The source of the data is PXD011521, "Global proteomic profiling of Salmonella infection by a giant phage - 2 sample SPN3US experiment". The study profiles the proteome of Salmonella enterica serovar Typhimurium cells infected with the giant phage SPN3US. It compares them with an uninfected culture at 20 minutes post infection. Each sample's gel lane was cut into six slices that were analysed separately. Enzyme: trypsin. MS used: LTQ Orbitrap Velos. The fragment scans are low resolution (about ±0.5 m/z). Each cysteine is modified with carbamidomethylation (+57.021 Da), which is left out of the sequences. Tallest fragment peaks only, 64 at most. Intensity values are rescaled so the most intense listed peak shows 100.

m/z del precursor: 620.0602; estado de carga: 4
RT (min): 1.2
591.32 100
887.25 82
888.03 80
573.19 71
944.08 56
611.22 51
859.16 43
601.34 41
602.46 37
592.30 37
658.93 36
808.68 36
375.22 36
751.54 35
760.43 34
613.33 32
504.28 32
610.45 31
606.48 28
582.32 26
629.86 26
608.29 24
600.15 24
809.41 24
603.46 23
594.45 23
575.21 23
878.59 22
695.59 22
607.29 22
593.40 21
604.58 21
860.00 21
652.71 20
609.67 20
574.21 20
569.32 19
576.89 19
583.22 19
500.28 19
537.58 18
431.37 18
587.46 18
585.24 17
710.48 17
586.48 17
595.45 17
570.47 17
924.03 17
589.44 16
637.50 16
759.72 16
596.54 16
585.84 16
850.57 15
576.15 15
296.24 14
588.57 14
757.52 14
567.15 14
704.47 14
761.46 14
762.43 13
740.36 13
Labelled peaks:
mz,ion
375.22,y3 +TVR
504.28,y4 +E
591.32,y5 +S
704.47,y6 +I
637.50,y11^2
751.54,y13^2 +DL
808.68,y14^2 +N[Deamidated]
859.16,y15^2 +T
500.28,b4
613.33,b5 +L
760.43,b6 +F
431.37,b7^2 +T
757.52,b13^2
887.25,b15^2 +PY
944.08,b16^2 +I
658.93,b17^3 +S
878.59,b15-H2O^2
592.30,y5 isotope
761.46,b6 isotope
Match: RIETLFTN[Deamidated]DLDHGPYISETVR
Chance of being right: 90%
Theoretical neutral mass: 2476.2234 Da
Mass error: -4.7 ppm
Matched intensity: 39%
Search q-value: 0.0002
Stretches of unproven order: R1-T4, D9-L10, D11-G13, P14-Y15, T19-R21